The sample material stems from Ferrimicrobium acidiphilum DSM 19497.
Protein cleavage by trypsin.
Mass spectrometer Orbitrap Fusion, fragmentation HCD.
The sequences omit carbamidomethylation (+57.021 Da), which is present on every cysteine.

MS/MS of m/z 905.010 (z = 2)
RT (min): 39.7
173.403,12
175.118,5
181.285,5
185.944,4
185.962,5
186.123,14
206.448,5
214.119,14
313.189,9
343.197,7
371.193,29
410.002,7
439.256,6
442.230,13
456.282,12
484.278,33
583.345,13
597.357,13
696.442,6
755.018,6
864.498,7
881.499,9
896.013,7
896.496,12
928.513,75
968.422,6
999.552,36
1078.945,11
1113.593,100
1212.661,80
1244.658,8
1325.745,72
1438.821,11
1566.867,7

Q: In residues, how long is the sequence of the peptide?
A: 17 residues in total.

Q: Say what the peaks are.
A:
- 175.118: y1 +R
- 928.513: y8
- 999.552: y9 +A
- 1113.593: y10 +N
- 1212.661: y11 +V
- 1325.745: y12 +L
- 1438.821: y13 +I
- 1566.867: y15 +GA
- 371.193: b4
- 484.278: b5 +I
- 597.357: b6 +L
- 696.442: b7 +V
- 881.499: b9 +NA
- 864.498: b9-NH3
- 343.197: a4
- 456.282: a5
- 896.013: precursor-H2O^2
- 896.496: precursor-NH3^2
- 186.123: VN-CO internal
- 214.119: VN internal

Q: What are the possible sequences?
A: IEGAILVNAPEELTALR - 0.99

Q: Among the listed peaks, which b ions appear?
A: b4, b5, b6, b7 and b9.

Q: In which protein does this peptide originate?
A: Anthranilate 1,2-dioxygenase system ferredoxin--NAD(+) reductase component (andAa, A0A0D8FYJ3), residues 355 to 371.